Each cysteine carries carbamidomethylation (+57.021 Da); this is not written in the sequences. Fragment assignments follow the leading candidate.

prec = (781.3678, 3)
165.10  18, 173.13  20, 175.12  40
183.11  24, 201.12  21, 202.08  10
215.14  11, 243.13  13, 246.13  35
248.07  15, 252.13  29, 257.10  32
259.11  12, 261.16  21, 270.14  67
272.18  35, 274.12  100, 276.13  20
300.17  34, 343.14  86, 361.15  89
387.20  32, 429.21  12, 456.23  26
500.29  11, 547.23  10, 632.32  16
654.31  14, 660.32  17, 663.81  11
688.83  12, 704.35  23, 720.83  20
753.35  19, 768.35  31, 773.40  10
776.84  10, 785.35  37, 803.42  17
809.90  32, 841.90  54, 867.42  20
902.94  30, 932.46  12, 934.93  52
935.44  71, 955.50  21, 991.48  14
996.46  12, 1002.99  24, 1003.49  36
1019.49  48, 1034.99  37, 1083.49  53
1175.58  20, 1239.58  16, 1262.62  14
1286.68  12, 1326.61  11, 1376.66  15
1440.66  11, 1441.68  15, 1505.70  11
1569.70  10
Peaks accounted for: 175.12 (y1 +R), 654.31 (y5), 768.35 (y6 +N), 867.42 (y7 +V), 996.46 (y8 +E), 1083.49 (y9 +S), 1239.58 (y11 +GV), 1326.61 (y12 +S), 663.81 (y12++), 1440.66 (y13 +N), 720.83 (y13++), 1569.70 (y14 +E), 785.35 (y14++), 841.90 (y15++ +L), 934.93 (y16++ +W), 991.48 (y17++ +L), 1034.99 (y18++ +S), 274.12 (b2 +LC), 361.15 (b3 +S), 660.32 (b5 +LW), 773.40 (b6 +L), 704.35 (y6-CH4SO), 803.42 (y7-CH4SO), 932.46 (y8-CH4SO), 1019.49 (y9-CH4SO), 1175.58 (y11-CH4SO), 1262.62 (y12-CH4SO), 1376.66 (y13-CH4SO), 688.83 (y13-CH4SO++), 1505.70 (y14-CH4SO), 753.35 (y14-CH4SO++), 776.84 (y14-NH3++), 809.90 (y15-CH4SO++), 902.94 (y16-CH4SO++), 1002.99 (y18-CH4SO++), 343.14 (b3-H2O), 456.23 (b4-H2O), 246.13 (a2), 632.32 (a5), 173.13 (internal-SL-CO), 183.11 (internal-SL-H2O), 201.12 (internal-SL), 202.08 (internal-NS), 215.14 (internal-LE-CO), 243.13 (internal-LE), 248.07 (internal-CS), 259.11 (internal-NSG), 272.18 (internal-LW-CO), 300.17 (internal-LW), 387.20 (internal-SLW), 429.21 (internal-WLE), 500.29 (internal-SLWL), 547.23 (internal-CSLW), 935.44 (y16++ isotope), 1003.49 (y18-CH4SO++ isotope)
Matches:
1. LCSLWLENSGVSEVNGM[Oxidation]M[Oxidation]KR (confident)
Monoisotopic mass: 2341.0865 Da
Error: -2.1 ppm
Backbone bonds with an ion: 14 of 19
Protein match: Serine-protein kinase ATM (ATM, Q13315)
Residues: 2487-2506
Protein's organism: Homo sapiens
Residues whose order the peaks leave open: L1-C2, G10-V11, G16-K19

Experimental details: Organism(s): Homo sapiens. The sample: material: purified recombinant MRN complex with ATM and DNA; strain: Expi293F (expression host); treatment: BS3 crosslinking with 80 bp dsDNA, ATP and ATM; extract: in-gel trypsin digest. Cleaved with trypsin. Instrument | Orbitrap Exploris 480. Multiply charged fragments may be listed at their singly charged m/z, since the data were charge-deconvoluted.